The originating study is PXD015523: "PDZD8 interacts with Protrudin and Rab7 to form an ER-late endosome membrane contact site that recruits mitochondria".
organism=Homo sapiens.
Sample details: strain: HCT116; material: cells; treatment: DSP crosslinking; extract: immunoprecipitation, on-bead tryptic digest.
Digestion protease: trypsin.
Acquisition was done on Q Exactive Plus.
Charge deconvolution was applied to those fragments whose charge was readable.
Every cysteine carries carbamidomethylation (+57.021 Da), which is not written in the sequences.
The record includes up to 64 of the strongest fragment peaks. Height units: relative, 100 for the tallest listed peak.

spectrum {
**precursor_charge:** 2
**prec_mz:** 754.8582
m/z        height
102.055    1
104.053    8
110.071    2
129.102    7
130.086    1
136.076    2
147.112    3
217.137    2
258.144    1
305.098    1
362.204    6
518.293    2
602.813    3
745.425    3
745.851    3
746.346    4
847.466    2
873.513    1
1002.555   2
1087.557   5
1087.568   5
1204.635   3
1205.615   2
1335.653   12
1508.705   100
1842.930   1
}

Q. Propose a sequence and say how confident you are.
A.
1) [Acetyl]-MMSDEKNLGVSQK	almost certain, 99%

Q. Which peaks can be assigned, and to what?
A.
mz,ion
102.055,imm E
104.053,imm M
129.102,y1-H2O
130.086,y1-NH3
147.112,y1
258.144,y2-NH3
305.098,b2
362.204,y3
518.293,y5
602.813,y11^2
745.425,y7
745.851,prec-H2O^2
746.346,prec-NH3^2
873.513,y8
1002.555,y9
1335.653,y12
1508.705,prec

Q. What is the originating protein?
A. Oxysterol-binding protein-related protein 3 (OSBPL3, Q9H4L5), residues 1 to 13.

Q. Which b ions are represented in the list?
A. b2.